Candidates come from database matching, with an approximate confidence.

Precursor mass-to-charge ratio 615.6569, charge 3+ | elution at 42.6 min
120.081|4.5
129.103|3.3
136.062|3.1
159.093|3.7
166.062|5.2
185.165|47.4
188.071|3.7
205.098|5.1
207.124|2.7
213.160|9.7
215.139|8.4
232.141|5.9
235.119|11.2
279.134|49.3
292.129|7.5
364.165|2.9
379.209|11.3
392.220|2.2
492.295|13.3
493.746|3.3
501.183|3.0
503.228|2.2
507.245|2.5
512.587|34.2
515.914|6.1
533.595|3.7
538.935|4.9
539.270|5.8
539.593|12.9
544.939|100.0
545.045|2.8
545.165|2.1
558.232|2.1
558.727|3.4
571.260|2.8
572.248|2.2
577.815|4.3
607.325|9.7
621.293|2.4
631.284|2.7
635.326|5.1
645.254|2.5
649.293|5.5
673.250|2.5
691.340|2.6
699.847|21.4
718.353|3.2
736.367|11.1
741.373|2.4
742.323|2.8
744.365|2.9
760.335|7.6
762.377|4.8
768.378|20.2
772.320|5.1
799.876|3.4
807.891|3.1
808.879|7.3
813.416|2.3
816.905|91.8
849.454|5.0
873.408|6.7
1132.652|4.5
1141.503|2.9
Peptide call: VIPHEDGLLLEDIFGR with a sodium ion in place of a proton (+21.982 Da) (unlocalised)
Assignment confidence: tentative
Could also be: VIPHEDGILLEDIFGR and a sodium ion in place of a proton (+21.982 Da), position not fixed by the fragments, tentative
The sequence fits with Ile and with Leu.
Fragment ions (top candidate):
- 544.939: y14^3
- 816.905: y14^2
- 185.165: a2
- 512.587: y13^3
- 699.847: y12^2
- 768.378: y13^2
- 492.295: y4
- 379.209: y3
- 235.119: internal-PH
- 736.367: y6
- 213.160: b2
- 607.325: y5
- 232.141: y2
- 635.326: y11^2
- 205.098: internal-FG
- 849.454: y7
- 1132.652: y10
- 120.081: immonium F
- 718.353: y6-18
- 807.891: y14-18^2
- 364.165: internal-PHE
- 207.124: internal-PH-28
- 691.340: y12-17^2

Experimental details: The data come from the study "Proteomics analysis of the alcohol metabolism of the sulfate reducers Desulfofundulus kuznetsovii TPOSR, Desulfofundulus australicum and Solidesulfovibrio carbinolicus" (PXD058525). Mid-exponential cells pelleted, sonicated, reduced (DTT), urea-denatured, acrylamide-alkylated, protein aggregation capture on magnetic beads, on-bead trypsin digestion, C8 cleanup; label-free nLC-MS/MS on Orbitrap Exploris 480. The digest was prepared with trypsin. Measured on Orbitrap Exploris 480 (HCD).